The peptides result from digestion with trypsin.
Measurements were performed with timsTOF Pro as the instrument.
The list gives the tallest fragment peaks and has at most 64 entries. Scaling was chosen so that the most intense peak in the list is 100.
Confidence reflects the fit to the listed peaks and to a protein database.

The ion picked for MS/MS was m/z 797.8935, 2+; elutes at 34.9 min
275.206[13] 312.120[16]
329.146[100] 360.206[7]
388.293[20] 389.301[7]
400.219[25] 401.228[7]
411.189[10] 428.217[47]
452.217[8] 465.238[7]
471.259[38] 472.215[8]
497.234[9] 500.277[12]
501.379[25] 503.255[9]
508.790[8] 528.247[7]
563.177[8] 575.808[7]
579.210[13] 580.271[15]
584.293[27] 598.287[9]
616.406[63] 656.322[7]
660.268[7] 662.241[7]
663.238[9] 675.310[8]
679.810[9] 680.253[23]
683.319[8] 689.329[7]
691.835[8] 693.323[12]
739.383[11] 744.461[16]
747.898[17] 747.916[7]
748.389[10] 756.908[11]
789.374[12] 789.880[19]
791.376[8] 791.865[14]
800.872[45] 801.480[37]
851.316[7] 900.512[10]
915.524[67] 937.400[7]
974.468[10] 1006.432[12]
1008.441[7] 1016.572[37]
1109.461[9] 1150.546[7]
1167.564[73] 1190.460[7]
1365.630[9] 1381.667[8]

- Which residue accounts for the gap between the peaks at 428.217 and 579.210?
  Taking the difference yields 150.993, in agreement with cysteine (C) with trioxidation, residue mass 150.994.

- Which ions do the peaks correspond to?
  m/z 275.21: y2
m/z 388.29: y3
m/z 501.38: y4
m/z 616.41: y5
m/z 744.46: y6
m/z 801.48: y7
m/z 915.52: y8
m/z 1016.57: y9
m/z 508.79: y9²⁺
m/z 1167.56: y10
m/z 584.29: y10²⁺
m/z 1381.67: y12
m/z 329.15: b3
m/z 428.22: b4
m/z 579.21: b5
m/z 680.25: b6
m/z 851.32: b8
m/z 500.28: y9-NH3²⁺
m/z 1150.55: y10-NH3
m/z 312.12: b3-NH3
m/z 411.19: b4-NH3
m/z 662.24: b6-H2O
m/z 663.24: b6-NH3
m/z 1190.46: b11-NH3
m/z 400.22: a4
m/z 789.37: p-NH3²⁺
m/z 789.88: p-NH3²⁺ iso1

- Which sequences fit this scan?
  VNDVC(+47.98)TNGQDLIKK
Certainty: fairly high, 90%

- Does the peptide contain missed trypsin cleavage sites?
  1, after K13.